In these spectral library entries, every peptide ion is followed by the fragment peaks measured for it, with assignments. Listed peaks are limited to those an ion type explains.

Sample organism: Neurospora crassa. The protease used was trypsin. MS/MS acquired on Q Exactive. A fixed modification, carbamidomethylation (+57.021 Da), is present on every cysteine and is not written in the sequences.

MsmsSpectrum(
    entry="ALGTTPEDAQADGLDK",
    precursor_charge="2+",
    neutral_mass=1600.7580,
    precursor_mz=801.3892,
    masses=[101.07,129.10,130.09,147.11,157.13,159.08,185.13,199.11,227.10,242.15,262.14,325.19,342.13,343.20,375.23,413.17,426.23,432.25,541.22,547.27,579.77,618.31,729.34,746.36,817.40,932.43,1061.48,1158.53,1259.57],
    heights=[6,46,6,26,57,6,47,10,18,16,17,16,17,6,6,7,34,44,9,8,43,32,8,8,20,23,9,100,8],
    annotation=["immonium Q","y(1)-H2O","y(1)-NH3","y(1)","a(2)","internal GT","b(2)","internal TP","internal PE","b(3)","y(2)","b(4)-H2O","internal PED","b(4)","y(3)","internal PEDA","b(5)-H2O","y(4)","internal PEDAQ","y(5)","y(11)++","y(6)","y(7)-NH3","y(7)","y(8)","y(9)","y(10)","y(11)","y(12)"]
)
Probability correct: 99%

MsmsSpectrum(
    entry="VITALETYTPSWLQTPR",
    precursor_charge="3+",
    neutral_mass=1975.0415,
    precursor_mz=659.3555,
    masses=[101.07,136.08,158.09,159.09,175.12,185.16,213.16,325.19,343.20,367.24,373.22,385.25,501.28,614.36,800.44,887.48,984.53],
    heights=[27,97,22,83,87,85,41,24,19,17,20,18,54,53,37,45,100],
    annotation=["immonium Q","immonium Y","y(1)-NH3","immonium W","y(1)","a(2)","b(2)","internal LQT-H2O","internal LQT","b(4)-H2O","y(3)","b(4)","y(4)","y(5)","y(6)","y(7)","y(8)"]
)
Probability correct: 99%

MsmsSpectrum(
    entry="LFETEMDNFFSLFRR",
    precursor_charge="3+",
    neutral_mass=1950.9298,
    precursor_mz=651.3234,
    masses=[102.06,104.05,112.09,120.08,158.09,173.13,175.12,201.12,203.10,213.09,231.10,233.16,249.12,261.16,277.12,461.26,535.29,543.80,601.31,661.38,666.83,722.35,731.35,781.88,808.45,837.39,837.89,846.40,919.93,955.52,1069.55,1184.59],
    heights=[12,4,5,100,4,4,22,8,5,9,8,52,7,17,5,4,4,38,6,10,13,4,7,18,10,9,11,19,9,3,5,5],
    annotation=["immonium E","immonium M","immonium R-NH3","immonium F","y(1)-NH3","internal SL-CO","y(1)","internal SL","internal ET-CO","internal ET-H2O","internal ET","a(2)","internal FE-CO","b(2)","internal FE","y(3)-NH3","y(8)-NH3++","y(8)++","y(9)++","y(5)-NH3","y(10)++","y(11)-H2O++","y(11)++","y(12)++","y(6)-NH3","y(13)-H2O++","y(13)-H2O++ isotope","y(13)++","y(14)++","y(7)-NH3","y(8)-NH3","y(9)-NH3"]
)
Probability correct: 90%

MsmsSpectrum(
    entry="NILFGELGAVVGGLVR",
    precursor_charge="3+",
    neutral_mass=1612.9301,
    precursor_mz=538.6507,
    masses=[102.06,120.08,129.10,143.12,157.10,158.09,159.08,171.11,171.15,175.12,187.07,199.14,199.18,200.14,205.10,214.12,227.18,228.13,233.17,242.15,257.16,261.16,274.19,300.16,318.18,327.20,334.14,341.22,444.29,447.23,484.29,501.32,600.38,646.35,657.32,674.35,699.45,770.49,827.52,844.45,898.47,915.49,940.59],
    heights=[2,30,14,5,4,5,2,7,7,21,4,3,6,62,4,4,2,34,8,4,9,5,4,4,2,9,10,16,19,6,5,100,66,2,4,7,14,8,19,5,2,2,5],
    annotation=["immonium E","immonium F","internal VG-CO","internal LG-CO","internal VG","y(1)-NH3","internal GE-CO","internal LG","internal VV-CO","y(1)","internal GE","internal VV","internal IL-CO","a(2)","internal FG","internal VGG","internal IL","b(2)","internal LF-CO","internal LGA","y(2)-NH3","internal LF","y(2)","internal GEL","internal LFG","internal GAVV","internal FGE","b(3)","y(4)","internal LFGE","y(5)-NH3","y(5)","y(6)","a(6)","b(6)-NH3","b(6)","y(7)","y(8)","y(9)","b(8)","b(9)-NH3","b(9)","y(10)"]
)
Probability correct: 99%